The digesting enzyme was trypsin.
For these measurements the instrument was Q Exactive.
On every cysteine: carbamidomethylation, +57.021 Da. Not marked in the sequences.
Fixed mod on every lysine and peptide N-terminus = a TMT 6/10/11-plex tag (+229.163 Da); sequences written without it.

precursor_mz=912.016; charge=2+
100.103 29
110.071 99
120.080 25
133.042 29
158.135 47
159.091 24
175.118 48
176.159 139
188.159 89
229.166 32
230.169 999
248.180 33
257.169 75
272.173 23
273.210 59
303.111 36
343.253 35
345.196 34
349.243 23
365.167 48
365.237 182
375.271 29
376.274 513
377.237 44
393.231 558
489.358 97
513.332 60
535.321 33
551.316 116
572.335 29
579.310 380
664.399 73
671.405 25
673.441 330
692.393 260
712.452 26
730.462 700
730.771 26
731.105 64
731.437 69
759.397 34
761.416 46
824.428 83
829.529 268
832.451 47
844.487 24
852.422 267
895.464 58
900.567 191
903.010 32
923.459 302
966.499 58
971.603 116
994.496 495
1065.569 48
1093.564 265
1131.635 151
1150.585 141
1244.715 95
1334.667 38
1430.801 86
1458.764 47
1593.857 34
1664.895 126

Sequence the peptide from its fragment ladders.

The precursor is at m/z 912.016, its charge is 2+, and its neutral mass is 1822.017 Da.

y-ion ladder, read starting at the C-terminus, from H2O plus a proton (19.018):
y1 376.274: +357.256 = K(+229.16)
y2 489.358: +113.084 = L/I
y4 673.441: +184.083 = tentatively P + S, order unknown
y5 730.462: +57.021 = G
y6 829.529: +99.067 = V
y7 900.567: +71.038 = A
y8 971.603: +71.036 = A
y9 1131.635: +160.032 = C(+57.02)
y10 1244.715: +113.080 = L/I
y11 1430.801: +186.086 = W
The last y ion falls 392.22 short of MH+, which corresponds to Y with the terminal +229.16

b series | from N-terminus | start H+ (1.007):
b1 393.231: +392.224 = Y with the terminal +229.16
b2 579.310: +186.079 = W
b3 692.393: +113.083 = L/I
b4 852.422: +160.029 = C(+57.02)
b5 923.459: +71.037 = A
b6 994.496: +71.037 = A
b7 1093.564: +99.068 = V
b8 1150.585: +57.021 = G
b10 1334.667: +184.082 = tentatively P + S, order unknown
The gap from the last b ion to the whole peptide (MH+, less water) is 470.35, which corresponds to tentatively K(+229.16) + L/I, order unknown

What the steps support is YWLCAAVG[184.082]LK; they leave the rest open. L = Leu or Ile.

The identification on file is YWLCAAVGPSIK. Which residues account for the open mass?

PS weighs 184.085, for the gap of 184.082.
The whole peptide comes to 1822.022 Da, against 1822.017 measured.

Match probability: 99%
Peak assignments:
y1 376.274
y2 489.358
y4 673.441
y5 730.462
y6 829.529
y7 900.567
y8 971.603
y9 1131.635
y10 1244.715
y11 1430.801
b1 393.231
b2 579.310
b3 692.393
b4 852.422
b5 923.459
b6 994.496
b7 1093.564
b8 1150.585
b10 1334.667
y5-H2O 712.452
a1 365.237
a2 551.316
a3 664.399
a4 824.428
a5 895.464
a6 966.499
a7 1065.569
prec-H2O^2 903.010
int. CAA 303.111
imm(C(cam)) 133.042
imm(W) 159.091
whole tag 230.169